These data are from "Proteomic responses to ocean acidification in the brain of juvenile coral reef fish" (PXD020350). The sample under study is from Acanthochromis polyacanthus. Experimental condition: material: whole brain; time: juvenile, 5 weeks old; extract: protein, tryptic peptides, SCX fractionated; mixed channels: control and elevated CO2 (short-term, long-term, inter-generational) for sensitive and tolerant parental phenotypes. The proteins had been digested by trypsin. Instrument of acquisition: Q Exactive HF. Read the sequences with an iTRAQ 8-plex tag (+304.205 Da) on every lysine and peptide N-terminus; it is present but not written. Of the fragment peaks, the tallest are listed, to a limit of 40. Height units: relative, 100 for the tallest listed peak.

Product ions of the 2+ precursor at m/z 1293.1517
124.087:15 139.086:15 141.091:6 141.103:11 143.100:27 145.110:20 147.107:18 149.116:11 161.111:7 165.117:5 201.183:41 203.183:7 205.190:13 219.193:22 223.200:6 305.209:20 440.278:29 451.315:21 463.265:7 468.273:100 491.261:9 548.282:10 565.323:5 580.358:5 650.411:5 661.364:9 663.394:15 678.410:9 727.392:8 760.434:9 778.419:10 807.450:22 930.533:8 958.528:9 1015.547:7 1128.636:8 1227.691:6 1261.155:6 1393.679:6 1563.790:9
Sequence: YPIEHGIITNWDDM[Oxidation]EK - 0.90
Mods: oxidation on M14
Monoisotopic mass: 2584.3093 Da
Explained intensity: 45%
Bond coverage: 8 of 15
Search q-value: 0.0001
Order taken from the database: H5-I8, T9-D13
Fragment ions: 451.32: y1, 580.36: y2, 727.39: y3, 468.27: b1, 565.32: b2, 678.41: b3, 807.45: b4, 1227.69: b8, 663.39: y3-CH4SO, 778.42: y4-CH4SO, 440.28: a1, 650.41: a3, 1261.16: precursor-CH4SO++, 305.21: tag ion